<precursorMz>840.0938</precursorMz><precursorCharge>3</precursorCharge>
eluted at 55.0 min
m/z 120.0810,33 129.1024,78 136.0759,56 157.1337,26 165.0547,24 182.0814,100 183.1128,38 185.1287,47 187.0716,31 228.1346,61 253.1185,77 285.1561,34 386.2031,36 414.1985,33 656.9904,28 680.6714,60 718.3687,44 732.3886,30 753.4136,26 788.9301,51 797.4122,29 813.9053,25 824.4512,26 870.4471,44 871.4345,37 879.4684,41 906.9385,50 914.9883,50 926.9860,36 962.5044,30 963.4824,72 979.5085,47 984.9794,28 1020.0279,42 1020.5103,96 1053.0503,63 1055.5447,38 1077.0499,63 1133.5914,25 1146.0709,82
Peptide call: AGVGEFEAGISKNGQTREHALLAY
Confidence: high, 90%
Elemental formula: C110H172N32O36; Theoretical neutral mass: 2517.2612 Da; Explained intensity: 52%; Bonds covered: 11 of 23; Observed mass: 2517.260 Da; Order taken from the database: A1-G2, G9-H19, A20-L21
What each peak is:
| m/z | ion |
|---|---|
| 120.0810 | F immonium |
| 136.0759 | Y immonium |
| 157.1337 | internal-AL-CO |
| 182.0814 | y1 |
| 185.1287 | internal-AL |
| 187.0716 | internal-GE |
| 228.1346 | b3 |
| 253.1185 | y2 |
| 285.1561 | b4 |
| 386.2031 | a5 |
| 414.1985 | b5 |
| 797.4122 | y22+++ |
| 879.4684 | y16++ |
| 914.9883 | y17++ |
| 979.5085 | y18++ |
| 984.9794 | b19++ |
| 1053.0503 | y19++ |
| 1077.0499 | b21++ |
| 1133.5914 | b22++ |
| 1146.0709 | y21++ |

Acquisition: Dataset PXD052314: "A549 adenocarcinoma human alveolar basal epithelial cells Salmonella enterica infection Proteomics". Species listed for the study: Escherichia coli and Homo sapiens. A549 cells infected with Salmonella enterica; MAPP proteasome-peptide isolation, proteasome pull-down and whole-cell extract; trypsin digestion for shotgun; label-free LC-MS/MS on Orbitrap Exploris 480. Conditions of this sample: strain: A549; material: cells. The peptides went into the measurement without being digested by a protease. Run on Orbitrap Exploris 480, fragmented with HCD.